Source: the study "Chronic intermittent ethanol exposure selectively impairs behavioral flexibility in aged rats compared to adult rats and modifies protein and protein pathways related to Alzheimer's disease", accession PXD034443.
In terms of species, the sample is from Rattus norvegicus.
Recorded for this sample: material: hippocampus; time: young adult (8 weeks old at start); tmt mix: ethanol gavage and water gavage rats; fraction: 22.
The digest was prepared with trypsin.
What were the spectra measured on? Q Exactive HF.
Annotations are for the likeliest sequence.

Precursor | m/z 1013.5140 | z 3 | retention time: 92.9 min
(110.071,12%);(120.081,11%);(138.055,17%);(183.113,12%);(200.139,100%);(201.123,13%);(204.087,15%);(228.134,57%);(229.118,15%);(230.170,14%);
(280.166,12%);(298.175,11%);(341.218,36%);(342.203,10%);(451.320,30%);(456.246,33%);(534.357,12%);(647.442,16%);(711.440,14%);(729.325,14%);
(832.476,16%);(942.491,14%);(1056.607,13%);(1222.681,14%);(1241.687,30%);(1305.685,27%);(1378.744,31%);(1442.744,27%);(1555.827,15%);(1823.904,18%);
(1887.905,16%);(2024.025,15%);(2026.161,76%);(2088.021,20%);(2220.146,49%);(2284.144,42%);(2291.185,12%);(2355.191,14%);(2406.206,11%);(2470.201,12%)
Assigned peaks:
110.071: Imm-H
120.081: Imm-F
183.113: internal VT-H2O
200.139: a2
201.123: internal VT
228.134: b2
229.118: internal LD
280.166: internal PVT-H2O
298.175: internal PVT
341.218: b3
342.203: internal LLD
451.320: y1
456.246: b4
534.357: y2-CH4SO
647.442: y3-CH4SO
711.440: y3
1056.607: y6-CH4SO
1241.687: y8-CH4SO
1305.685: y8
1378.744: y9-CH4SO
1442.744: y9
1555.827: y10
1823.904: y13-CH4SO
1887.905: y13
2024.025: y15-CH4SO
2088.021: y15
2220.146: y17-CH4SO
2284.144: y17
2291.185: y18-CH4SO
2355.191: y18
2406.206: y19-CH4SO
2470.201: y19
Candidate: NLLDIDAPVTVC[Carbamidomethyl]GDIHGQFFDLM[Oxidation]K[TMTpro], almost certain
Calculated monoisotopic mass: 3037.5214 Da | Bond coverage: 13 of 23 | From protein: Protein phosphatase 3 catalytic subunit alpha (Ppp3ca, P63329) | Precursor neutral mass: 3037.520 Da | Order not shown by the fragments: N1-L2, P8-V9, T10-V11, C12-D14, G17-D21, L22-M23